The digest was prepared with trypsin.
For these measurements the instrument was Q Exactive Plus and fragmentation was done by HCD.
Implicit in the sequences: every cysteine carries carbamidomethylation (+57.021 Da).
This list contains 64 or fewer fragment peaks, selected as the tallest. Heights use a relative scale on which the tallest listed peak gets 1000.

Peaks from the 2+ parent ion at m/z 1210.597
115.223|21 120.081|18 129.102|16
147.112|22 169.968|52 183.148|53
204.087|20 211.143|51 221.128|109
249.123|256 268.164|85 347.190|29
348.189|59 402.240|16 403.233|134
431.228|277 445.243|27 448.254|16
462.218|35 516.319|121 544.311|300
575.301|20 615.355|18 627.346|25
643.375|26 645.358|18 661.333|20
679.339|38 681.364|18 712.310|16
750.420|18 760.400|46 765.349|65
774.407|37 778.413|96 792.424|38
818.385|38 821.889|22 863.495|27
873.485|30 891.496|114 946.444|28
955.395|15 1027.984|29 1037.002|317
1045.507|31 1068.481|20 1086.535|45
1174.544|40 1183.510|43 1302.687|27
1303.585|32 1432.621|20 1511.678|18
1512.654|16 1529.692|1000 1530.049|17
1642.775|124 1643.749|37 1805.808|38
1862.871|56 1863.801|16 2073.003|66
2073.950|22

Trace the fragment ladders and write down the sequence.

The precursor is at m/z 1210.597, its charge is 2+, and its neutral mass is 2419.179 Da.

For the y series, read from the C-terminus and start from water plus a proton (19.018):
y1 147.112: +128.094 = K
y3 347.190: +200.078 = maybe A + E; order not shown
y4 462.218: +115.028 = D
y5 575.301: +113.083 = L/I
y7 818.385: +243.084 = maybe D + Q, or E + N, or G + W; order not shown
y8 946.444: +128.059 = Q
y9 1045.507: +99.063 = V
y10 1174.544: +129.037 = E
y11 1303.585: +129.041 = E
y12 1432.621: +129.036 = E
y13 1529.692: +97.071 = P
y14 1642.775: +113.083 = L/I
y16 1862.871: +220.096 = maybe G + Y; order not shown
y18 2073.003: +210.132 = maybe L/I + P; order not shown
Between the last y ion and the whole peptide (MH+): 347.18 = unidentified residues

The b ladder begins at 1.007 (a proton) and is read from the N-terminus:
b2 249.123: +248.116 = maybe F + T; order not shown
b3 348.189: +99.066 = V
b4 445.243: +97.054 = P
b6 615.355: +170.112 = maybe A + V, or G + L/I; order not shown
b7 778.413: +163.058 = Y
b8 891.496: +113.083 = L/I

The complement of y 1862.871 lies 113.08 from b 445.243: L/I
The complement of y 1862.871 lies 57.03 from b 615.355: G

Result: {248.116}VPLGYLPEEEVQ{243.084}LD{200.078}K, incomplete where a mass is shown. Leu and Ile weigh the same, so both are written L.

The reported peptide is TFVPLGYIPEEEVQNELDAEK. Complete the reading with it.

248.116 Da is TF, whose residues add up to 248.116.
243.084 Da is NE, whose residues add up to 243.086.
200.078 Da is AE, whose residues add up to 200.080.
The peptide's calculated mass is 2419.179 Da.

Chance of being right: 99%
Annotation:
imm F	120.081
y1-H2O	129.102
y1	147.112
int. PL-CO	183.148
int. PL	211.143
a2	221.128
b2	249.123
int. PLG	268.164
y3	347.190
b3	348.189
int. PLGY	431.228
b4	445.243
y4	462.218
int. PLGYI	544.311
y5	575.301
b6	615.355
int. PEEEVQ	712.310
a7	750.420
b7-H2O	760.400
y13^2+	765.349
b7	778.413
y7	818.385
y14^2+	821.889
a8	863.495
b8-H2O	873.485
b8	891.496
y8	946.444
y18-H2O^2+	1027.984
y18^2+	1037.002
y9	1045.507
y19^2+	1086.535
y10	1174.544
y11	1303.585
y12	1432.621
y13-H2O	1511.678
y13-NH3	1512.654
y13	1529.692
y14	1642.775
y16	1862.871
y18	2073.003